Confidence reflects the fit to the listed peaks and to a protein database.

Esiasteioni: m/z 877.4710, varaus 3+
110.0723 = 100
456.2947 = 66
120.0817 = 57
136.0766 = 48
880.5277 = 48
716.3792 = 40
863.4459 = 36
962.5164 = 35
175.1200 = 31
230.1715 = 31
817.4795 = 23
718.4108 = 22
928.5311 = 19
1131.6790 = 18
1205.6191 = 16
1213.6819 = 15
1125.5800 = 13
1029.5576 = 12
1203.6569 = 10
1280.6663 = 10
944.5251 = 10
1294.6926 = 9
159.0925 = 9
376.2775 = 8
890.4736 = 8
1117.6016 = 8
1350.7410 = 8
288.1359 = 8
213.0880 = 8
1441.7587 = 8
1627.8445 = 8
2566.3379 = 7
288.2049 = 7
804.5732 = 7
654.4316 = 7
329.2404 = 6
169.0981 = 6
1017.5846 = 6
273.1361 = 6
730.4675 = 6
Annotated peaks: 175.1200 = y1 +R; 288.2049 = y2 +L; 456.2947 = y4 +PA; 890.4736 = y8; 1117.6016 = y10 +NL; 1280.6663 = y11 +Y; 329.2404 = b1 +[TMT6plex]-V; 718.4108 = b4 +FNQ; 817.4795 = b5 +V; 1029.5576 = b7 +PD; 1213.6819 = b9 +LA; 1350.7410 = b10 +H; 1627.8445 = b12 +YN; 169.0981 = internal PA; 213.0880 = internal PD; 110.0723 = immonium H; 120.0817 = immonium F; 136.0766 = immonium Y; 230.1715 = whole tag
Peptide candidates:
1. [TMT6plex]-VFNQVPDLAHYNLFATDPALR (prob. 99%)
Chemical formula: C119[13C]4H185N30[15N]O33
Error: +2.1 ppm
Explained intensity: 59%
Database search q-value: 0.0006

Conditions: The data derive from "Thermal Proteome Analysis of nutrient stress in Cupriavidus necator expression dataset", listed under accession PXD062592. Organism of origin: Cupriavidus necator H16. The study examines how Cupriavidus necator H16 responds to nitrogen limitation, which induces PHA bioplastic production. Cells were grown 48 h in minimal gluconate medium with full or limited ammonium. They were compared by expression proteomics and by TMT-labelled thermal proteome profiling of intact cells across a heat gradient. Sample details: strain: H16; material: cells. The peptides result from digestion with trypsin. The instrument used was Q Exactive. Fragment peaks have been charge-reduced to 1+ wherever their charge could be determined.